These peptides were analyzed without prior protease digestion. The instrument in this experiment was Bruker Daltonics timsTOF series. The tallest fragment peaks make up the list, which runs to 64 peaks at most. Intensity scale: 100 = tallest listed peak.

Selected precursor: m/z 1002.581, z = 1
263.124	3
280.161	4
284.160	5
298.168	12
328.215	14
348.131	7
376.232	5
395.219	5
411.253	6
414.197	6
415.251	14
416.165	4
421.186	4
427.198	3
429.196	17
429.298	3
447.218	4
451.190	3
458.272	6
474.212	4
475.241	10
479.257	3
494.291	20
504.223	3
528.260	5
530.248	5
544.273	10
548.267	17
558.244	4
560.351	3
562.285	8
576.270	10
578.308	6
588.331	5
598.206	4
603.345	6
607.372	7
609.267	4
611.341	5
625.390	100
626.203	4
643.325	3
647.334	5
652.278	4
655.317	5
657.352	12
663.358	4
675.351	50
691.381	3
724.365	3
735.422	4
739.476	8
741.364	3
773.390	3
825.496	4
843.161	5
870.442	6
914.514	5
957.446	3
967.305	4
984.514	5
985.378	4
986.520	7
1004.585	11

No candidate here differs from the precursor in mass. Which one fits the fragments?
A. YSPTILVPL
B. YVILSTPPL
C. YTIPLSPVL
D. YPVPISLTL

It's C: YTIPLSPVL.

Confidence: near certain, 99%
Assigned peaks: {"280.16": "int PLS-18", "284.16": "int SPV", "298.17": "int PLS", "328.22": "y3", "395.22": "int PLSP", "411.25": "int IPLS", "415.25": "y4", "475.24": "b4", "494.29": "int PLSPV", "588.33": "b5", "607.37": "y6-18", "625.39": "y6", "657.35": "b6-18", "675.35": "b6"}